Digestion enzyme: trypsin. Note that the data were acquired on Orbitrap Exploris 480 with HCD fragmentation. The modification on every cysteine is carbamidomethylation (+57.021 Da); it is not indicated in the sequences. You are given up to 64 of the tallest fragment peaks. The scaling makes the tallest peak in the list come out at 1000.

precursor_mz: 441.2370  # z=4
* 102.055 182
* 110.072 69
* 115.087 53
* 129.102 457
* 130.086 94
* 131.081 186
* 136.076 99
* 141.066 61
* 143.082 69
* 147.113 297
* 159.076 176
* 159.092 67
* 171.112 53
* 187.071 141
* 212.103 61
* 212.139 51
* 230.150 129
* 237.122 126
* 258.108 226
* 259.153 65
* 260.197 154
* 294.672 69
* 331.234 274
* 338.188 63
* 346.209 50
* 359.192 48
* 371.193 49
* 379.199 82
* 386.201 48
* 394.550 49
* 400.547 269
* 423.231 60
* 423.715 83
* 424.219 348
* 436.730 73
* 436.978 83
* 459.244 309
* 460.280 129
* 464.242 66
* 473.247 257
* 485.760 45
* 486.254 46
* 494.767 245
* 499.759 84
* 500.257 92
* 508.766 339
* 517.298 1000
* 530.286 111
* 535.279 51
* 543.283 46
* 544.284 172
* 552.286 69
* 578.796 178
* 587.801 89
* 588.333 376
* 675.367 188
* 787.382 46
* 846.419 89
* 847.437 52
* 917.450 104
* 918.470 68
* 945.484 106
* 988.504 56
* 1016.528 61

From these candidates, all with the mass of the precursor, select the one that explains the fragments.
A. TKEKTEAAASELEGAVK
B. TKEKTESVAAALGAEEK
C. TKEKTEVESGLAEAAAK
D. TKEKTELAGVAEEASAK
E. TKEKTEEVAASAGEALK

Candidate E: TKEKTEEVAASAGEALK. Matched b and y ions per candidate: 6 for A, 6 for B, 8 for C, 6 for D and 20 for E.

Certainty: 0.99
Fragment annotation:
* 102.055 = imm(E)
* 115.087 = internal AA-CO
* 129.102 = y1-H2O
* 130.086 = y1-NH3
* 131.081 = internal AS-CO
* 141.066 = internal AS-H2O
* 143.082 = internal AA
* 147.113 = y1
* 159.076 = internal AS
* 171.112 = internal VA
* 187.071 = internal GE
* 212.139 = b2-H2O
* 230.150 = b2
* 258.108 = internal AGE
* 259.153 = y5++
* 260.197 = y2
* 294.672 = b5++
* 331.234 = y3
* 338.188 = y7++
* 359.192 = b3
* 371.193 = internal EVAA
* 423.715 = b7++
* 436.730 = prec-H2O++++
* 436.978 = prec-NH3++++
* 460.280 = y4
* 464.242 = b8-H2O++
* 473.247 = b8++
* 499.759 = b9-H2O++
* 500.257 = b9-NH3++
* 508.766 = b9++
* 517.298 = y5
* 535.279 = b10-H2O++
* 544.284 = b10++
* 578.796 = b11-H2O++
* 587.801 = b11++
* 588.333 = b5
* 675.367 = y7
* 846.419 = b7
* 945.484 = b8
* 1016.528 = b9